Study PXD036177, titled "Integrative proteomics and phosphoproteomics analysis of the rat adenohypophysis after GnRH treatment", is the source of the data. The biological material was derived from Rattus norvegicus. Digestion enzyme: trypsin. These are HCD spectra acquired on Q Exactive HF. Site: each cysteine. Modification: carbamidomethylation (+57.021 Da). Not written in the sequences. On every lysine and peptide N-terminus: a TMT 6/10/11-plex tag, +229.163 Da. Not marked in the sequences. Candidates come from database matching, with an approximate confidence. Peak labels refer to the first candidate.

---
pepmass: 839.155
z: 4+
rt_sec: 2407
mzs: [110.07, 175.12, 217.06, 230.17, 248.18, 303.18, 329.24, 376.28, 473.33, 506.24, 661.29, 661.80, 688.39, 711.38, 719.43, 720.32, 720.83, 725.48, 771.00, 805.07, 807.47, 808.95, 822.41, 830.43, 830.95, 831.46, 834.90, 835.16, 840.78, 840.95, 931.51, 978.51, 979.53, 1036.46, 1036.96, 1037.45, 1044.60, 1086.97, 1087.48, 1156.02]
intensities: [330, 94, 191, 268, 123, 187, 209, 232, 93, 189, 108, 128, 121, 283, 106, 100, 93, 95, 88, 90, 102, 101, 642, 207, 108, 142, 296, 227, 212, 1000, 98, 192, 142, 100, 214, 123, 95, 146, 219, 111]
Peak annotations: 376.28 = y1; 719.43 = y5; 1036.46 = y18²⁺; 1086.97 = y19²⁺; 329.24 = b1; 688.39 = b4; 931.51 = b7; 1044.60 = b8; 834.90 = precursor-NH3⁴⁺; 110.07 = imm. H; 230.17 = cleaved tag; 835.16 = precursor-NH3⁴⁺ isotope; 1036.96 = y18²⁺ isotope; 1087.48 = y19²⁺ isotope
Hits:
1) VPFDAATLHTSTAMAAQHGMDDDGTGQK with a sodium ion in place of a proton (+21.982 Da) (unlocalised): tentative, 40%